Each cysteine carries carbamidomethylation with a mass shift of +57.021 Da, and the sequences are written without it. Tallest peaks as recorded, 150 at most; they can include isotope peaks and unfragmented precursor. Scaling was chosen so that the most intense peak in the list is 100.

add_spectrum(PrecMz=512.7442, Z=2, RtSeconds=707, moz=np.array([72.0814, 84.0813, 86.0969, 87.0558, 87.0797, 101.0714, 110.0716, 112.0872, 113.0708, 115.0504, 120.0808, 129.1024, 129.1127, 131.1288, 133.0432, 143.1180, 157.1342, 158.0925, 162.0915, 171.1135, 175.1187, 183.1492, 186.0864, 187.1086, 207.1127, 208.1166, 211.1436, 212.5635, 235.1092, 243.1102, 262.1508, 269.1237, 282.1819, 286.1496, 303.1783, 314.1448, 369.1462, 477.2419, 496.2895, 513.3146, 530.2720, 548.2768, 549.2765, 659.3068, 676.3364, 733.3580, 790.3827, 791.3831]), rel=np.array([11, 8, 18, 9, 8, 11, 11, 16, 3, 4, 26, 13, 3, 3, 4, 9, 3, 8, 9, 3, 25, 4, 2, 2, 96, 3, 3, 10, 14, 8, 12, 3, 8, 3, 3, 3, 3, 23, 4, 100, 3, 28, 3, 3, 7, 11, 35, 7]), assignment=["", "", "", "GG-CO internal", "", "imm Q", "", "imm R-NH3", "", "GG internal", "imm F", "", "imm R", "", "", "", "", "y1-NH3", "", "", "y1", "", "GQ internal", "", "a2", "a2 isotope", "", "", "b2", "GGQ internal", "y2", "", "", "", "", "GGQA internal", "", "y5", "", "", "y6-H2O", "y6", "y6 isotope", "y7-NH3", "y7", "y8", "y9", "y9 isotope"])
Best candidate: SFGGQAGASSR
Match confidence: 99%
Modifications: none
Elemental formula: C41H65N15O16
Monoisotopic mass: 1023.4734 Da
Error: +0.5 ppm
Bond coverage: 7 of 10
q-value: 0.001
Measured neutral mass: 1023.474 Da

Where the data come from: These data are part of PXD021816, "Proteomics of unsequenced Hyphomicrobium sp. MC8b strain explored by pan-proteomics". The sample under study is from Hyphomicrobium sp. MC8b. Differential label-free shotgun proteomics of the unsequenced dichloromethane-degrading bacterium Hyphomicrobium sp. MC8b grown with dichloromethane or methanol as sole carbon source (five biological replicates each in the study), searched against a pan-proteome database of 13 Hyphomicrobium genomes. The aim was to identify proteins needed for dichloromethane degradation, notably the DcmA dehalogenase. Recorded for this sample: strain: MC8b; material: cells; medium: mineral minimal medium; time: exponential phase; genome: PRJEB40967. Protease used: trypsin. MS/MS acquired on Q Exactive HF.